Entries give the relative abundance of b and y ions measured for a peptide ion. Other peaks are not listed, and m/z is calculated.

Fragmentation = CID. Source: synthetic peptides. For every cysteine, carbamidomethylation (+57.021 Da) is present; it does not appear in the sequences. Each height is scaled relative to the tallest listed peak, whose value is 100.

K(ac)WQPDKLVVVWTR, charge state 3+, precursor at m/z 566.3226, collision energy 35
175.119 1 y1
243.129 1 b3++
276.167 6 y2
281.161 4 y4++
330.695 9 y5++
357.192 14 b2
380.229 2 y6++
413.216 3 b6++
436.771 5 y7++
462.246 56 y3
469.758 40 b7++
485.251 17 b3
500.819 3 y8++
519.293 47 b8++
558.332 3 y9++
561.314 48 y4
606.859 24 y10++
618.361 28 b10++
660.383 100 y5
670.888 10 y11++
697.330 12 b5
711.401 5 b11++
759.451 13 y6
761.924 2 b12++
763.928 1 y12++
825.425 8 b6
872.535 4 y7
938.509 15 b7
1037.578 15 b8
1136.646 4 b9

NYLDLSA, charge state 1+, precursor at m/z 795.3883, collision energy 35
278.114 8 b2
290.171 2 y3
391.198 16 b3
405.198 3 y4
506.225 42 b4
518.282 12 y5
619.309 100 b5
681.345 5 y6
706.341 91 b6

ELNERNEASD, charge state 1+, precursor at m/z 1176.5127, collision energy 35
642.321 27 b5
691.301 80 y6
756.363 17 b6
820.343 13 y7
885.406 88 b7
934.386 16 y8
956.443 19 b8
1043.475 100 b9
1047.470 91 y9

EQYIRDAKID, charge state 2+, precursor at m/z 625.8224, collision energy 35
247.129 7 y2
258.108 3 b2
375.224 5 y3
403.196 9 b6++
421.172 2 b3
438.714 2 b7++
446.261 16 y4
497.272 8 y8++
502.762 9 b8++
534.256 3 b4
559.304 100 b9++
561.288 19 y5
690.357 2 b5
717.389 7 y6
805.384 23 b6
830.473 6 y7
876.421 12 b7
993.536 12 y8
1004.516 24 b8

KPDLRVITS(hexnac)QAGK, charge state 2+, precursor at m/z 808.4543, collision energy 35
341.182 2 b3
695.880 2 y11++
706.891 100 b11++
1275.727 1 y10
1412.774 6 b11

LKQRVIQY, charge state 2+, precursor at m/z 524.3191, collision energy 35
182.081 20 y1
242.186 12 b2
310.140 14 y2
313.211 1 b5++
339.700 3 y5++
369.753 7 b6++
370.245 8 b3
403.730 3 y6++
423.224 5 y3
433.782 100 b7++
467.777 19 y7++
625.414 15 b5
678.393 11 y5
738.498 57 b6
806.452 46 y6
866.557 19 b7

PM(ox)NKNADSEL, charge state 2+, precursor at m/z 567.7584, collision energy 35
245.095 9 b2
261.145 2 y2
348.177 11 y3
359.138 10 b3
394.174 18 b7++
437.690 6 b8++
463.203 2 y4
487.233 15 b4
502.211 100 b9++
519.232 6 y9++
534.241 6 y5
601.276 7 b5
648.284 4 y6
672.313 13 b6
776.378 4 y7
787.340 34 b7
874.372 18 b8
890.421 24 y8
1003.415 3 b9
1037.457 4 y9

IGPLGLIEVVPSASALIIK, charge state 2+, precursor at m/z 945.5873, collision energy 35
381.250 2 b4
438.271 6 b5
486.365 1 y4
549.350 1 y11++
551.355 18 b6
644.434 3 y6
664.439 19 b7
715.471 3 y7
793.482 15 b8
802.503 2 y8
812.008 1 y16++
860.535 9 y17++
889.045 2 y18++
892.550 37 b9
899.556 100 y9
991.619 49 b10
998.624 51 y10
1088.671 1 b11
1097.693 31 y11
1226.735 57 y12
1246.741 2 b13
1333.773 1 b14
1339.820 31 y13
1404.810 2 b15
1452.904 7 y14
1509.925 6 y15
1517.894 2 b16
1630.978 2 b17

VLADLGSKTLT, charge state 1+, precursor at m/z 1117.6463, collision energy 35
399.224 3 b4
462.292 6 y4
512.308 7 b5
549.324 5 y5
569.329 7 b6
606.346 9 y6
656.361 12 b7
719.430 20 y7
784.456 25 b8
834.457 6 y8
885.504 62 b9
905.494 6 y9
998.588 100 b10
1018.578 1 y10

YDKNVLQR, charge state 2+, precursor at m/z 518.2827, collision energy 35
175.119 15 y1
279.098 6 b2
303.178 18 y2
379.238 100 y6++
407.193 7 b3
416.262 48 y3
431.227 5 b7++
436.751 32 y7++
515.330 1 y4
620.304 16 b5
629.373 98 y5
733.388 8 b6
757.468 19 y6
861.446 8 b7
872.495 5 y7

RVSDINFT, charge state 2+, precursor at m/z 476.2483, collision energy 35
267.134 8 y2
343.209 3 b3
381.177 3 y3
416.719 100 b7++
458.236 10 b4
571.320 9 b5
685.363 31 b6
832.431 32 b7

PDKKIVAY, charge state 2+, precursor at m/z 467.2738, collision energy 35
182.081 31 y1
213.087 33 b2
235.142 2 b4++
253.118 26 y2
341.182 18 b3
352.187 6 y3
361.234 12 y6++
376.737 100 b7++
418.747 10 y7++
469.277 2 b4
582.361 12 b5
593.366 12 y5
681.429 35 b6
721.461 50 y6
752.466 23 b7
836.488 12 y7

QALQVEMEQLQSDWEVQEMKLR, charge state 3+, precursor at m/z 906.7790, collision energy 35
288.203 1 y2
313.187 4 b3
402.723 1 y6++
416.298 3 y3
441.246 2 b4
452.258 4 y7++
516.779 2 y8++
540.314 3 b5
547.338 5 y4
609.819 12 y9++
667.332 4 y10++
669.357 2 b6
676.381 6 y5
710.848 8 y11++
774.877 12 y12++
800.397 7 b7
804.440 8 y6
831.419 26 y13++
895.449 22 y14++
929.440 2 b8
959.970 18 y15++
1025.490 37 y16++
1032.551 5 y8
1057.498 6 b9
1090.012 100 y17++
1139.546 76 y18++
1170.582 2 b10
1203.575 32 y19++
1216.067 1 b20++
1218.630 8 y9
1260.117 23 y20++
1272.609 2 b21++
1295.636 5 y21++
1298.641 2 b11
1333.657 3 y10
1385.673 1 b12
1420.689 5 y11
1548.748 1 y12